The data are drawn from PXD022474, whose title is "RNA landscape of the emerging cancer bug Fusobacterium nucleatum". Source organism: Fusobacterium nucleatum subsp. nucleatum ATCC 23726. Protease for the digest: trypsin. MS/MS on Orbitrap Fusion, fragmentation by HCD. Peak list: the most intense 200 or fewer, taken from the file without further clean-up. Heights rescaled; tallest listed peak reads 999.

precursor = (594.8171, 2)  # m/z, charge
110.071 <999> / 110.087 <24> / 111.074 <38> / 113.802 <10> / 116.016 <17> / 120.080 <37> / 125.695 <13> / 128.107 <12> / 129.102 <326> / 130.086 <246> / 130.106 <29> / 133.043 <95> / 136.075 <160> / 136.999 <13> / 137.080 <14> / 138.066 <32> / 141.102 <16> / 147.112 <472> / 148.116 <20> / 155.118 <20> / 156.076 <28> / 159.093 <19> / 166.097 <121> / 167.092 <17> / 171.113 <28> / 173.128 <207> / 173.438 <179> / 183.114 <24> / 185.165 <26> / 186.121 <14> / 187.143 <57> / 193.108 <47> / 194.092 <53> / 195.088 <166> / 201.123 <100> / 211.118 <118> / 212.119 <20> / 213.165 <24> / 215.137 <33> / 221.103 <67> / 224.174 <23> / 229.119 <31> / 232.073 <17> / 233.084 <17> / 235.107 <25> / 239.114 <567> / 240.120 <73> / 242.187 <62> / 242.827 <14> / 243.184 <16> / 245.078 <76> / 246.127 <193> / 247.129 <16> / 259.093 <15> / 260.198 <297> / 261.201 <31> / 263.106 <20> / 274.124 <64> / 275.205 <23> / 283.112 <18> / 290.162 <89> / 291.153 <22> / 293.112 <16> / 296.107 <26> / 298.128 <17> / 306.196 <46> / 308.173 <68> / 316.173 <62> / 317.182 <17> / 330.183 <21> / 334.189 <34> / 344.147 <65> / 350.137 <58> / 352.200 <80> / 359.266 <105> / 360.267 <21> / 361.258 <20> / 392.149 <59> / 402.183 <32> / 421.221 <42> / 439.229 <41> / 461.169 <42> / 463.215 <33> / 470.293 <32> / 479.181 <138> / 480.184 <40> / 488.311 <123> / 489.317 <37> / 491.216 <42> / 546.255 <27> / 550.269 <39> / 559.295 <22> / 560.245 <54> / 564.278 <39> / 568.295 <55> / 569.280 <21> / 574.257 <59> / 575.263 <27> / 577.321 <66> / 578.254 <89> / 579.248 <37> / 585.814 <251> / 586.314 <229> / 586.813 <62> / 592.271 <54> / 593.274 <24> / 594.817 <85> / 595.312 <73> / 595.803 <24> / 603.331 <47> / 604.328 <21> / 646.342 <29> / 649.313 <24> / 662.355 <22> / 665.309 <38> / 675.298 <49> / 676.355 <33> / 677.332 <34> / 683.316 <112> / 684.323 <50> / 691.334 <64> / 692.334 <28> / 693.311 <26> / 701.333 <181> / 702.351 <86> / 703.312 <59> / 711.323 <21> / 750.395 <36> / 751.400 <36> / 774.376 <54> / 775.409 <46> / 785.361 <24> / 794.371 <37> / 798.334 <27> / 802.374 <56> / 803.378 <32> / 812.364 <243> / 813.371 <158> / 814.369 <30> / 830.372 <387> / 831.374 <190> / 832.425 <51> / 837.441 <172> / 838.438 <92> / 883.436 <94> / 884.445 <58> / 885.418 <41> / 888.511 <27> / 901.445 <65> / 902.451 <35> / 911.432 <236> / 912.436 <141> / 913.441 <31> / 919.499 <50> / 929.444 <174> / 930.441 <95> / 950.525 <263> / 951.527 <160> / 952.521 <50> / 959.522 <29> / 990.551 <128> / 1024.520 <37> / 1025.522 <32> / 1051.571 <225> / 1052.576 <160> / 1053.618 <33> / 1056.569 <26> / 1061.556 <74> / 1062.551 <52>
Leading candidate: HTISFDEVIK
Confidence: 99%
Runners-up: none
PTMs: none
Formula: C54H85N13O17
Monoisotopic mass: 1187.6186 Da
Precursor mass error: +0.8 ppm
Protein match: L-serine ammonia-lyase (sdaA, D5RCJ4)
Position in protein: 365-374
Neutral mass: 1187.620 Da
Order taken from the database: none
Peak annotations:
147.112	y1
260.198	y2
359.266	y3
488.311	y4
603.331	y5
750.395	y6
837.441	y7
950.525	y8
1051.571	y9
239.114	b2
352.200	b3
439.229	b4
701.333	b6
830.372	b7
929.444	b8
129.102	y1-H2O
130.086	y1-NH3
242.187	y2-H2O
470.293	y4-H2O
221.103	b2-H2O
334.189	b3-H2O
421.221	b4-H2O
568.295	b5-H2O
683.316	b6-H2O
812.364	b7-H2O
911.432	b8-H2O
1024.520	b9-H2O
211.118	a2
802.374	a7
901.445	a8
585.814	precursor-H2O(2+)
594.817	precursor(2+)
173.128	internal IS-CO
183.114	internal IS-H2O
201.123	internal IS
229.119	internal EV
235.107	internal SF
245.078	internal DE
263.106	internal FD
344.147	internal DEV
350.137	internal SFD
392.149	internal FDE
479.181	internal SFDE
491.216	internal FDEV
110.071	imm. H
120.080	imm. F
111.074	imm. H iso1
130.106	y1-H2O iso1
148.116	y1 iso1
240.120	b2 iso1
261.201	y2 iso1
360.267	y3 iso1
480.184	internal SFDE iso1
489.317	y4 iso1
586.314	precursor-H2O(2+) iso1
586.813	precursor-H2O(2+) iso2
604.328	y5 iso1
684.323	b6-H2O iso1
803.378	a7 iso1
813.371	b7-H2O iso1
814.369	b7-H2O iso2
831.374	b7 iso1
838.438	y7 iso1
902.451	a8 iso1
912.436	b8-H2O iso1
913.441	b8-H2O iso2
930.441	b8 iso1
951.527	y8 iso1
1025.522	b9-H2O iso1
1052.576	y9 iso1